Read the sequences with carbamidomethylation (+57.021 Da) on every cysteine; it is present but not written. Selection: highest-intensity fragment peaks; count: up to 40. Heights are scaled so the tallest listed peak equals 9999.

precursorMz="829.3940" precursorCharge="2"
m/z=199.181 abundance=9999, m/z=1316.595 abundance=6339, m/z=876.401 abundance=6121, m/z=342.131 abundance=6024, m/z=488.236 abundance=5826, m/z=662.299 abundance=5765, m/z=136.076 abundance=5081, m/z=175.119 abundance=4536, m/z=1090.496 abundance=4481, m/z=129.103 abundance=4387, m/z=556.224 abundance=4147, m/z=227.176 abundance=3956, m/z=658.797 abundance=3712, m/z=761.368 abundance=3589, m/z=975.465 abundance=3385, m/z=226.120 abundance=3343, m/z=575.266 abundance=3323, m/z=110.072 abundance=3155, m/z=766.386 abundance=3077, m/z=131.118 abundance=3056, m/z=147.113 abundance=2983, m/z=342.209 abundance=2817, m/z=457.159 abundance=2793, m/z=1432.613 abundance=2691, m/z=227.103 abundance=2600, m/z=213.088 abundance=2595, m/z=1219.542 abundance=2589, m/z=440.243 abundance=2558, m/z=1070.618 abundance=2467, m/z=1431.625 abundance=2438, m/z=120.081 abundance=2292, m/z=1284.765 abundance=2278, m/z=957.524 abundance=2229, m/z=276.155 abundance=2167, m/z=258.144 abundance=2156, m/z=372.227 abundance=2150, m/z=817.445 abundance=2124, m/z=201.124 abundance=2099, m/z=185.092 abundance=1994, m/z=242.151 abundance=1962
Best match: LLDPEDVDVSSPDEK
P(correct): 0.99
Modified residues: none; Error: +0.3 ppm; Matched intensity: 66%; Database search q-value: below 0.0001; Protein match: Dystonin (DST, Q03001); Location: 227-241; Species: Homo sapiens; Precursor neutral mass: 1656.773 Da; Order not fixed by the main ion series: P12-D13
Assigned peaks:
m/z=199.181 abundance=9999 annotation=a2, m/z=1316.595 abundance=6339 annotation=y12, m/z=876.401 abundance=6121 annotation=y8, m/z=342.131 abundance=6024 annotation=internal-DPE, m/z=488.236 abundance=5826 annotation=y4, m/z=662.299 abundance=5765 annotation=y6, m/z=136.076 abundance=5081 annotation=unknown, m/z=175.119 abundance=4536 annotation=unknown, m/z=1090.496 abundance=4481 annotation=y10, m/z=129.103 abundance=4387 annotation=y1-H2O, m/z=556.224 abundance=4147 annotation=internal-PEDVD, m/z=227.176 abundance=3956 annotation=b2, m/z=658.797 abundance=3712 annotation=y12²⁺, m/z=761.368 abundance=3589 annotation=y7, m/z=975.465 abundance=3385 annotation=y9, m/z=226.120 abundance=3343 annotation=unknown, m/z=575.266 abundance=3323 annotation=y5, m/z=110.072 abundance=3155 annotation=unknown, m/z=766.386 abundance=3077 annotation=unknown, m/z=131.118 abundance=3056 annotation=unknown, m/z=147.113 abundance=2983 annotation=y1, m/z=342.209 abundance=2817 annotation=unknown, m/z=457.159 abundance=2793 annotation=internal-DPED, m/z=1432.613 abundance=2691 annotation=unknown, m/z=227.103 abundance=2600 annotation=internal-PE, m/z=213.088 abundance=2595 annotation=internal-DP, m/z=1219.542 abundance=2589 annotation=y11, m/z=440.243 abundance=2558 annotation=unknown, m/z=1070.618 abundance=2467 annotation=unknown, m/z=1431.625 abundance=2438 annotation=y13, m/z=120.081 abundance=2292 annotation=unknown, m/z=1284.765 abundance=2278 annotation=unknown, m/z=957.524 abundance=2229 annotation=unknown, m/z=276.155 abundance=2167 annotation=y2, m/z=258.144 abundance=2156 annotation=y2-H2O, m/z=372.227 abundance=2150 annotation=unknown, m/z=817.445 abundance=2124 annotation=unknown, m/z=201.124 abundance=2099 annotation=unknown, m/z=185.092 abundance=1994 annotation=internal-SP, m/z=242.151 abundance=1962 annotation=unknown

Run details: organism=Homo sapiens. Recorded for this sample: material: integrin adhesion complexes from keratinocytes; time: 72 h culture; extract: DTBP-crosslinked integrin adhesion complex isolation, in-gel trypsin digestion. Protein cleavage by trypsin. Instrument = Q Exactive HF.